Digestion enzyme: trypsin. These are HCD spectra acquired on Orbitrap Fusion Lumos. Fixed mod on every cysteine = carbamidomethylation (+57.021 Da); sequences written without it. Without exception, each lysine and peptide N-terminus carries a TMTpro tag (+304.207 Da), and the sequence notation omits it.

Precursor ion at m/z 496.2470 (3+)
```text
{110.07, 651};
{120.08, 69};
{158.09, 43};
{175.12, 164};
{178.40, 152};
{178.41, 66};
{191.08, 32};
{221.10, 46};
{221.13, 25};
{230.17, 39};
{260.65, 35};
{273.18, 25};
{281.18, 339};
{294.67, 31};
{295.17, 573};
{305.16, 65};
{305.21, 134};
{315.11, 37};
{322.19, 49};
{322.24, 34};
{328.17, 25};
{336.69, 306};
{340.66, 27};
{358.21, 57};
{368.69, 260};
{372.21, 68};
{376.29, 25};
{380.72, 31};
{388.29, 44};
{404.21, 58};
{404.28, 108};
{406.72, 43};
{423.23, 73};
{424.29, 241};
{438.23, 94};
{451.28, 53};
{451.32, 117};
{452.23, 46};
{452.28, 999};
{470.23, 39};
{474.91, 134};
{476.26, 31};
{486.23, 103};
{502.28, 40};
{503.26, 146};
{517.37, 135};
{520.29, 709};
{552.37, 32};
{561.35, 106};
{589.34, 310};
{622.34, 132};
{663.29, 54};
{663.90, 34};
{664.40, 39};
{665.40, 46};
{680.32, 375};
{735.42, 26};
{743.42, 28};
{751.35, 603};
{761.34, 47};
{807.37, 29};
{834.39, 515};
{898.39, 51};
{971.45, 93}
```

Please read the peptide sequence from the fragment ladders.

Neutral mass 1485.719 Da (precursor m/z 496.2470, 3+).

y-ion series, C-terminus onward, starting at 19.018 (water plus a proton):
y1 175.12: +156.10 = R
y2 322.19: +147.07 = F
y3 423.23: +101.04 = T
y4 520.29: +97.06 = P
y5 680.32: +160.03 = C(+57.02)
y6 751.35: +71.03 = A
y7 898.39: +147.04 = M(+15.99)
Last y ion to MH+: 588.34 = a gap that fits F + H, after taking off the terminal +304.21 (order open)

b-ion series, N-terminus onward, starting at 1.007 (a proton):
b1 452.28: +451.27 = F with the terminal +304.21
b2 589.34: +137.06 = H

The match is the peptide FHM(ox)ACPTFR. Its calculated mass is 1485.718 Da.

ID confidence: 0.99
Fragment matches:
110.07	H immonium
120.08	F immonium
158.09	y1-NH3
175.12	y1
260.65	y4++
295.17	b2++
305.16	y2-NH3
305.21	intact tag
322.19	y2
340.66	y5++
368.69	b3++
404.21	b4++
423.23	y3
424.29	a1
452.28	b1
474.91	precursor-CH4SO+++
502.28	y4-H2O
503.26	y4-NH3
520.29	y4
561.35	a2
589.34	b2
663.29	y5-NH3
680.32	y5
743.42	b4-CH4SO
751.35	y6
834.39	y7-CH4SO
898.39	y7
971.45	y8-CH4SO